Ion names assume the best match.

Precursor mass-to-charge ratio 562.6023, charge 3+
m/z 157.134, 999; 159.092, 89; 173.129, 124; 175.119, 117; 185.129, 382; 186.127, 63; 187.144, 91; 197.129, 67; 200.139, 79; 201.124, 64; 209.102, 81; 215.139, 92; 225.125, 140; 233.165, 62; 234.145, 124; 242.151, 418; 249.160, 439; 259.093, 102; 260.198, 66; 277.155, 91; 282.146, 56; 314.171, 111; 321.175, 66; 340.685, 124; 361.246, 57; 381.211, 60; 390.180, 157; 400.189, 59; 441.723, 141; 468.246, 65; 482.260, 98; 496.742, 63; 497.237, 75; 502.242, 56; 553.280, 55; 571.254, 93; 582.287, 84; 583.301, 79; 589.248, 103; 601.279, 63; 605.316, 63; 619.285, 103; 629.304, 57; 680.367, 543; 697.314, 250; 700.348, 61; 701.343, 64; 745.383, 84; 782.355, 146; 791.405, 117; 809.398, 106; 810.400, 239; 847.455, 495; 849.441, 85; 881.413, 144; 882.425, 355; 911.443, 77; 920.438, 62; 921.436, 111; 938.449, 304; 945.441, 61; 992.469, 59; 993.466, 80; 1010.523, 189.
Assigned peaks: {"y2 +SK": 234.145, "y3 +S": 321.175, "y4 +F": 468.246, "y5 +N": 582.287, "y6 +D": 697.314, "y7 +L": 810.400, "y8 +T": 911.443, "b5": 589.248}
Candidates, best first:
1) TKDEDVSTLDNFSSK (0.90)
Formula: C70H112N18O30; Calculated mass: 1684.7792 Da; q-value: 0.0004; Precursor neutral mass: 1684.785 Da; Order not shown by the fragments: T1-D5, V6-S7, S14-K15

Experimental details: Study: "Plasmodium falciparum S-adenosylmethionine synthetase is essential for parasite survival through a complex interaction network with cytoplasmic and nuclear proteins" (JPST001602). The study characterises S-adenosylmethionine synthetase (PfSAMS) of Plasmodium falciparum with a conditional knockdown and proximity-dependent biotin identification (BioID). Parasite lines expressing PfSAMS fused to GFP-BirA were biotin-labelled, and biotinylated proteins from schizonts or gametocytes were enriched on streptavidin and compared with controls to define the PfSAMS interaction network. Sample conditions: organism: Plasmodium falciparum; strain: NF54; extract: streptavidin pull-down of biotinylated proteins; method: nanoLC-MS/MS Orbitrap Exploris 480 DDA positive mode. The protein sample was treated with trypsin for digestion. Which fragmentation method? HCD.